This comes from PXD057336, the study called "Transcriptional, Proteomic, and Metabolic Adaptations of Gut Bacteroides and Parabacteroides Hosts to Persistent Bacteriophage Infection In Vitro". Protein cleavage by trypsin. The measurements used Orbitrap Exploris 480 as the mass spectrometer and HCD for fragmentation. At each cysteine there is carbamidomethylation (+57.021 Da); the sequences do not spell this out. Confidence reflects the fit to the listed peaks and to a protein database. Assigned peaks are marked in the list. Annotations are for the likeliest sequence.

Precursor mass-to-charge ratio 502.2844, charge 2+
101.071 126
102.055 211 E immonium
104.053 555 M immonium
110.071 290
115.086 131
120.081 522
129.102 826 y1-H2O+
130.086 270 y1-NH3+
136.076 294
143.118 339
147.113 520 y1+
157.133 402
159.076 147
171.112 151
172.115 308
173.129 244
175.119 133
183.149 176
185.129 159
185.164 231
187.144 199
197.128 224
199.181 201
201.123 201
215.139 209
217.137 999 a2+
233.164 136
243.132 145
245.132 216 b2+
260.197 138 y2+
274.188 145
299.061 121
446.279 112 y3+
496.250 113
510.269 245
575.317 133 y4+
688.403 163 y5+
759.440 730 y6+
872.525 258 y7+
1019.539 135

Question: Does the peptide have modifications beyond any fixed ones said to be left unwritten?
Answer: No, none.

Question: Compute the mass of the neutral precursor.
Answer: M = (m/z − 1.00728) × 2 = 1002.554 Da.

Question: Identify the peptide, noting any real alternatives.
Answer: MLALEWLK (confidence 0.99)

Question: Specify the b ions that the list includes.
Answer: b2.

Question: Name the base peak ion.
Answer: Identity of m/z 217.137: a2+ - the first 2 residues (ML), charge 1+, minus CO.

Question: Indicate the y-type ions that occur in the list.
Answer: y1, y2, y3, y4, y5, y6 and y7.

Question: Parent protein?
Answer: SIS domain-containing protein (HMPREF2531_02442, A0A139LFV7, Bacteroides intestinalis), residues 1 to 8 (shared; other genes: 1).